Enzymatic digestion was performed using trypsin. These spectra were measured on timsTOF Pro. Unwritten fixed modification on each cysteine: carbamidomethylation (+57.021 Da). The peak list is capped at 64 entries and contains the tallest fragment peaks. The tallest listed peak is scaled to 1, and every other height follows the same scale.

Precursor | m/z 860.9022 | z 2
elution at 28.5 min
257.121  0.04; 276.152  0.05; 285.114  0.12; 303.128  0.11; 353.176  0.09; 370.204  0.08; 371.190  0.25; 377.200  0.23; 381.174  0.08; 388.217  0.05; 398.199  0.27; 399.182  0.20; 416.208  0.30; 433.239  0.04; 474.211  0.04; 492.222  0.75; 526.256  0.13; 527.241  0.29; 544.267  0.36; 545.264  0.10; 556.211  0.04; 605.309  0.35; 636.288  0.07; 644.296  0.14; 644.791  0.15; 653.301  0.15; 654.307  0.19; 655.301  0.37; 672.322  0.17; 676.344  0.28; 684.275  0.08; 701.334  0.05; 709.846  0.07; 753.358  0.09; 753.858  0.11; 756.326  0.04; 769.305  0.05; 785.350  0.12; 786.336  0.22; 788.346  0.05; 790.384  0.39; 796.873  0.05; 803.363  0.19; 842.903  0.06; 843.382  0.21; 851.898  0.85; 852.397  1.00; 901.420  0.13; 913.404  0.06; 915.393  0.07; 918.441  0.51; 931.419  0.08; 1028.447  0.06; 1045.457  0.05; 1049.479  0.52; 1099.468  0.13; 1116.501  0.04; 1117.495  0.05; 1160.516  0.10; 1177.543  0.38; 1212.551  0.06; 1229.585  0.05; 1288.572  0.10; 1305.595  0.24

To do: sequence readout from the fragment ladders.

With a charge of 2+, the precursor at m/z 860.9022 amounts to 1719.790 Da as a neutral molecule.

The y series is read from the C-terminus and starts from water plus a proton (19.018):
y2 276.152: +257.134 = tentatively A + W, or E + K, or R + T, order unknown
y3 377.200: +101.048 = T
y4 492.222: +115.022 = D
y5 605.309: +113.087 = L/I
y6 676.344: +71.035 = A
y7 790.384: +114.040 = N
y8 918.441: +128.057 = Q
y9 1049.479: +131.038 = M
y10 1177.543: +128.064 = Q
y11 1305.595: +128.052 = Q
What is left from the last y ion to MH+: 415.20 = a stretch that the mass alone does not identify

We read the b series from the N-terminus, starting from a proton (1.007):
b(n) 303.128: +302.121 = a stretch that the mass alone does not identify
b(n) 416.208: +113.080 = L/I
b(n) 544.267: +128.059 = Q
b(n) 672.322: +128.055 = Q
b(n) 803.363: +131.041 = M
b(n) 931.419: +128.056 = Q
b(n) 1045.457: +114.038 = N
b(n) 1116.501: +71.044 = A
b(n) 1229.585: +113.084 = L/I

What the steps support is <302.121>LQQMQNALDT<257.134>; they leave the rest open. Leu and Ile weigh the same, so both are written L.

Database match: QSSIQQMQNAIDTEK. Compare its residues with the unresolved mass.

The gap of 302.121 is QSS, calculated 302.123.
The gap of 257.134 is EK, calculated 257.138.
Total: 1719.810 Da calculated, 1719.790 Da from the precursor.

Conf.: high
Fragment assignments: 852.397: precursor-NH3(2+) | 851.898: precursor-H2O(2+) | 492.222: y4 | 1049.479: y9 | 918.441: y8 | 790.384: y7 | 1177.543: y10 | 655.301: b6-NH3 | 544.267: b5 | 605.309: y5 | 416.208: b4 | 527.241: b5-NH3 | 676.344: y6 | 398.199: b4-H2O | 1305.595: y11 | 377.200: y3 | 786.336: b7-NH3 | 399.182: b4-NH3 | 654.307: b6-H2O | 803.363: b7 | 672.322: b6 | 653.301: y11(2+) | 644.791: y11-NH3(2+) | 644.296: y11-H2O(2+) | 1099.468: b10-NH3 | 526.256: b5-H2O | 901.420: y8-NH3 | 285.114: b3-H2O | 785.350: b7-H2O | 303.128: b3 | 753.858: y13(2+) 13C | 1160.516: y10-NH3 | 1288.572: y11-NH3 | 753.358: y13(2+) | 370.204: IQQ internal | 931.419: b8 | 709.846: y12(2+) | 1028.447: b9-NH3 | 913.404: b8-H2O | 1212.551: b11-NH3 | 796.873: y14(2+) | 1045.457: b9 | 701.334: y12-NH3(2+) | 388.217: a4 | 1117.495: b10 13C | 276.152: y2 | 1229.585: b11 | 474.211: y4-H2O | 257.121: QQ internal | 1116.501: b10